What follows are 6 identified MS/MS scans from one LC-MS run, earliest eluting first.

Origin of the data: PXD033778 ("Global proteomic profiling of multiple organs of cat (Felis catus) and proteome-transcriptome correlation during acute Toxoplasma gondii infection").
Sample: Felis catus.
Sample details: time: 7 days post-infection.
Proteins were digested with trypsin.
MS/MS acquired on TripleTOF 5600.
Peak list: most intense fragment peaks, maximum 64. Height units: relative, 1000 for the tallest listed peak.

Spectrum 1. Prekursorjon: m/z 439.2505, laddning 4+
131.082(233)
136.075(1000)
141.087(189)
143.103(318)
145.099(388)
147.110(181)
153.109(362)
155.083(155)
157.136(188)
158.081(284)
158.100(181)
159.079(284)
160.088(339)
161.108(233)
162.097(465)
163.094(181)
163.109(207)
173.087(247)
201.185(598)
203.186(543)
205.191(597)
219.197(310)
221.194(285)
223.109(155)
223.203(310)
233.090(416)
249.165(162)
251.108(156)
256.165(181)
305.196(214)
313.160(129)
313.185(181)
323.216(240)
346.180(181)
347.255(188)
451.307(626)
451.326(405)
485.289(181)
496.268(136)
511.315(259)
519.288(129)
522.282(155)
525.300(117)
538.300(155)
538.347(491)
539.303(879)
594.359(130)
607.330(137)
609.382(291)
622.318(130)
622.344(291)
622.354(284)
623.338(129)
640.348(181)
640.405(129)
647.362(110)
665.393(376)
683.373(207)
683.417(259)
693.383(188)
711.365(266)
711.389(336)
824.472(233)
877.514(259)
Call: [+304.2054]-YATALYSAASK[+304.2054] (confidence 99%)
Monoisotopic mass: 1752.9872 Da
Precursor neutral mass: 1752.973 Da
Interpreted peaks: 136.075 -> imm. Y, 539.303 -> b2, 538.347 -> y2, 451.326 -> y1, 711.389 -> b4, 609.382 -> y3, 622.354 -> b3-H2O, 511.315 -> a2, 824.472 -> b5, 305.196 -> y3++, 693.383 -> b4-H2O, 640.348 -> b3

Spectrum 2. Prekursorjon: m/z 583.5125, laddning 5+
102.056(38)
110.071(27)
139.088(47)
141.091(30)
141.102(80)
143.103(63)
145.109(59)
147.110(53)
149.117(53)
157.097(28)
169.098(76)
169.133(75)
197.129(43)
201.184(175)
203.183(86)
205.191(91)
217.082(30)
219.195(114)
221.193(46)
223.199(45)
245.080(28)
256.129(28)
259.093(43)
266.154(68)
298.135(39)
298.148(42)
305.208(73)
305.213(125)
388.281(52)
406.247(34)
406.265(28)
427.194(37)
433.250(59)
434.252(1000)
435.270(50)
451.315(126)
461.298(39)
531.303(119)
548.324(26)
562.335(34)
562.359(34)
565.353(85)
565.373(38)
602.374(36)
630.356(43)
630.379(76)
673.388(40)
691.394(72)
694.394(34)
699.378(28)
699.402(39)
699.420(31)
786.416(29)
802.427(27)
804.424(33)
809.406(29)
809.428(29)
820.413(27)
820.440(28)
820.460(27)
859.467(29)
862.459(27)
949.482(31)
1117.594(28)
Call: [+304.2054]-EPVSSPAEEK[+304.2054]EELADENK[+304.2054] (confidence 90%)
Monoisotopic mass: 2912.5383 Da
Precursor neutral mass: 2912.526 Da
Interpreted peaks: 434.252 -> b1, 451.315 -> y1, 531.303 -> b2, 565.353 -> y2, 141.102 -> internal PA-CO, 169.098 -> internal PA, 630.379 -> b3, 169.133 -> internal PV-CO, 305.208 -> whole tag, 197.129 -> internal PV, 699.402 -> b4-H2O, 298.135 -> internal PAE, 602.374 -> a3, 694.394 -> y3, 804.424 -> b5, 786.416 -> b5-H2O, 809.428 -> y4, 406.265 -> a1, 256.129 -> internal SPA, 862.459 -> y5-H2O, 548.324 -> y2-NH3

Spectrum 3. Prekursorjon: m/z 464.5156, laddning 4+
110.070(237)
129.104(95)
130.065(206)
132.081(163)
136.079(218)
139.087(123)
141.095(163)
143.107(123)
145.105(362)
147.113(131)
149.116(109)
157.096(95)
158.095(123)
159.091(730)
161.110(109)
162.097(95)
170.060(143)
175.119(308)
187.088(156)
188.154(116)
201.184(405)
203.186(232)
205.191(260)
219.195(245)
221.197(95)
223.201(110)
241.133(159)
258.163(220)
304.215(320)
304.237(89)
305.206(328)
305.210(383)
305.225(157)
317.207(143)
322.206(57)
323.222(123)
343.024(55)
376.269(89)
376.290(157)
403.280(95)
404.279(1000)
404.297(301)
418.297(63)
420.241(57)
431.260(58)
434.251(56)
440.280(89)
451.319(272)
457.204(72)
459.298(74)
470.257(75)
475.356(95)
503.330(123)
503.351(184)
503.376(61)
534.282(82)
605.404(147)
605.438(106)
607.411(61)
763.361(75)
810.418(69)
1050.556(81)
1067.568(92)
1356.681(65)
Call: [+304.2054]-VVWVEESDK[+304.2054]R (confidence 98%)
Monoisotopic mass: 1854.0461 Da
Precursor neutral mass: 1854.033 Da
Interpreted peaks: 404.279 -> b1, 159.091 -> imm. W, 304.215 -> y2++, 175.119 -> y1, 503.351 -> b2, 376.290 -> a1, 158.095 -> y1-NH3, 475.356 -> a2, 1067.568 -> y6, 534.282 -> y6++, 1050.556 -> y6-NH3, 607.411 -> y2

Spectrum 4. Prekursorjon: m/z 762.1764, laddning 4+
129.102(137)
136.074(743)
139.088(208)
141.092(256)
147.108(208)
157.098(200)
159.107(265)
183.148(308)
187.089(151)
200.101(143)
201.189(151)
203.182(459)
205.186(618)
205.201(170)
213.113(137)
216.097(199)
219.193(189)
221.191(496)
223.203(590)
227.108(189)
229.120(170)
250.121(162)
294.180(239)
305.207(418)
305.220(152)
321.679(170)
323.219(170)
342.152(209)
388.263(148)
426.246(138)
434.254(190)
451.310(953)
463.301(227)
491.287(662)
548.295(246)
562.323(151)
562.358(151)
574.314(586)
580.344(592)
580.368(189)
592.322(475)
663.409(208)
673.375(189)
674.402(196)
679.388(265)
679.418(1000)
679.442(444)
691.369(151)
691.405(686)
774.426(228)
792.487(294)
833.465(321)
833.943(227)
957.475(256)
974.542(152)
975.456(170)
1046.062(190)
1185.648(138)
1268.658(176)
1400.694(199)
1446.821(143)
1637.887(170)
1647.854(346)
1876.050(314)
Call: [+304.2054]-WTVPEK[+304.2054]DGGSPITNYIVEK[+304.2054] (confidence 90%)
Monoisotopic mass: 3044.6951 Da
Precursor neutral mass: 3044.676 Da
Interpreted peaks: 679.418 -> y3, 451.310 -> y1, 136.074 -> imm. Y, 691.405 -> b3, 491.287 -> b1, 574.314 -> b2-H2O, 1647.854 -> b10-H2O, 833.465 -> b10++, 1876.050 -> b12, 774.426 -> internal PEK[+304.2054]D, 463.301 -> a1, 663.409 -> a3, 1046.062 -> b14++, 580.368 -> y2, 562.358 -> y2-H2O, 1446.821 -> b7-H2O

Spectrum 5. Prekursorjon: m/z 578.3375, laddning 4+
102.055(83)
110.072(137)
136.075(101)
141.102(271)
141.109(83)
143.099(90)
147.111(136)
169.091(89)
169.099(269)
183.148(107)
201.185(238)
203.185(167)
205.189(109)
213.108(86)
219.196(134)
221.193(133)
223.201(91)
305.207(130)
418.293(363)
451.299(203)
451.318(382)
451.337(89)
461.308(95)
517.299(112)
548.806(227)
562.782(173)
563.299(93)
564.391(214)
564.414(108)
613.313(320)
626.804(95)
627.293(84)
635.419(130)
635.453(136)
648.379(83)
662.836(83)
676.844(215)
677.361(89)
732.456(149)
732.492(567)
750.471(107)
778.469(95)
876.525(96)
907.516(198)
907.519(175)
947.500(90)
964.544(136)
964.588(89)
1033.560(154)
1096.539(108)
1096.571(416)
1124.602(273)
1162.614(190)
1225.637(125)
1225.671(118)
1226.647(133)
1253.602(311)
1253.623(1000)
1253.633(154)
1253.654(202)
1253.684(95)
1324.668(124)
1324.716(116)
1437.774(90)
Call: [+304.2054]-RFGLEGC[+57.0215]EVLIPALK[+304.2054] (confidence 99%)
Monoisotopic mass: 2309.3391 Da
Precursor neutral mass: 2309.321 Da
Interpreted peaks: 1253.623 -> b8, 732.492 -> y4, 451.318 -> y1, 1124.602 -> b7, 676.844 -> b9++, 564.391 -> y2, 907.519 -> b5, 562.782 -> b7++, 964.544 -> b6, 305.207 -> whole tag, 778.469 -> b4, 461.308 -> b1, 947.500 -> b6-NH3, 102.055 -> imm. E, 648.379 -> b3-NH3

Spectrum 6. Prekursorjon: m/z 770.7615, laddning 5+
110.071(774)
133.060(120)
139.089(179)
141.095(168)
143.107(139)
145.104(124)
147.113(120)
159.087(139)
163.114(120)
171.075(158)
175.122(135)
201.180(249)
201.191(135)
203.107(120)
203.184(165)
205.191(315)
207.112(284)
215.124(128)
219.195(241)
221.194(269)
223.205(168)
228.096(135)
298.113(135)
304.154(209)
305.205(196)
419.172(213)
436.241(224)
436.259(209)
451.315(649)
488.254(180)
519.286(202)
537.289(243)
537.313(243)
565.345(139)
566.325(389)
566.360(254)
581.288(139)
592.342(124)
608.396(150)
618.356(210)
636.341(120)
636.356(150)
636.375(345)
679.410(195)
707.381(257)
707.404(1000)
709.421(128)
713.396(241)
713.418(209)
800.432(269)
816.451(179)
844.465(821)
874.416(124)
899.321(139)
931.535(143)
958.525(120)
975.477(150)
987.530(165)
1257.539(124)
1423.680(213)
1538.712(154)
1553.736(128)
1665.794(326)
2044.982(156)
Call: [+304.2054]-MTVAHMWFDNQIHEADTTEDQSGTSFDK[+304.2054] (confidence 90%)
Monoisotopic mass: 3848.7872 Da
Precursor neutral mass: 3848.771 Da
Interpreted peaks: 707.404 -> b4, 844.465 -> b5, 110.071 -> imm. H, 451.315 -> y1, 636.375 -> b3, 1665.794 -> b11, 800.432 -> y4, 1423.680 -> b9, 618.356 -> b3-H2O, 436.259 -> b1, 713.418 -> y3, 519.286 -> b2-H2O, 679.410 -> a4, 488.254 -> b6++, 2044.982 -> b14, 581.288 -> b7++, 958.525 -> y6